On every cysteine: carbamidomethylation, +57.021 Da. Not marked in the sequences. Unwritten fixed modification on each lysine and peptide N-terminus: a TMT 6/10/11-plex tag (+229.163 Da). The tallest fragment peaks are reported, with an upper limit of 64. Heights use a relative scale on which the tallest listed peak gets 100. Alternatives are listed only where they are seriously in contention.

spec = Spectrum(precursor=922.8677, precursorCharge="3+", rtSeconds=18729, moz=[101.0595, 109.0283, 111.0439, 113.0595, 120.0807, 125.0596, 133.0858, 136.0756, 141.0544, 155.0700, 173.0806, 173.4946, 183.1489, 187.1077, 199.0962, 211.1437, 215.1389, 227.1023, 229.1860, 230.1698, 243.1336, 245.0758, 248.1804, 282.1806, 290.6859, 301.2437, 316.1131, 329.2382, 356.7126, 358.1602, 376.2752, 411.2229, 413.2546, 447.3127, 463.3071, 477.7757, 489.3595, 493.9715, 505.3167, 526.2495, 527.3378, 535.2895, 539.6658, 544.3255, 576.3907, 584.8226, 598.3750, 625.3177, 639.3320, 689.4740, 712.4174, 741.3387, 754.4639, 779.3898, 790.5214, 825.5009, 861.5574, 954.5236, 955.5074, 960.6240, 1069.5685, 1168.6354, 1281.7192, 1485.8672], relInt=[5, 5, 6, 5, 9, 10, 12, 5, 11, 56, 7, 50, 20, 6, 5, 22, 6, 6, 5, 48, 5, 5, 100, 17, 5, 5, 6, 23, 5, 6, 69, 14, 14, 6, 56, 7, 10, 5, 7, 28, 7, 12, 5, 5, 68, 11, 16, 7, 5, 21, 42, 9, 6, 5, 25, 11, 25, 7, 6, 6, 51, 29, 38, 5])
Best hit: VPTANLEDVLPLAEDVATILSK
Chance of being right: 99%
Modified residues: only the fixed ones | Calculated mass: 2765.5832 Da | Mass error: -0.7 ppm | Share of listed intensity explained: 61% | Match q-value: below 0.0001 | Protein's organism: Sus scrofa | Measured neutral mass: 2765.581 Da | Order not fixed by the main ion series: P2-T3, E7-D8, P11-D15
Annotated peaks: 376.2752 is y1, 463.3071 is y2, 576.3907 is y3, 689.4740 is y4, 790.5214 is y5, 861.5574 is y6, 960.6240 is y7, 1485.8672 is y12, 329.2382 is b1, 527.3378 is b3, 598.3750 is b4, 712.4174 is b5, 825.5009 is b6, 1069.5685 is b8, 1168.6354 is b9, 1281.7192 is b10, 301.2437 is a1, 183.1489 is internal LP-CO, 211.1437 is internal LP, 215.1389 is internal TI, 243.1336 is internal LE, 245.0758 is internal ED, 282.1806 is internal PLA, 316.1131 is internal AED, 358.1602 is internal LED, 411.2229 is internal PLAE, 526.2495 is internal PLAED, 625.3177 is internal PLAEDV, 230.1698 is cleaved tag

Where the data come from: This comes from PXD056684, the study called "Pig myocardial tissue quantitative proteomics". Organism: Sus scrofa domesticus. Sample details: strain: Large White; material: myocardial tissue. The digesting enzyme was trypsin. MS2 spectra: HCD, acquired on Orbitrap Fusion.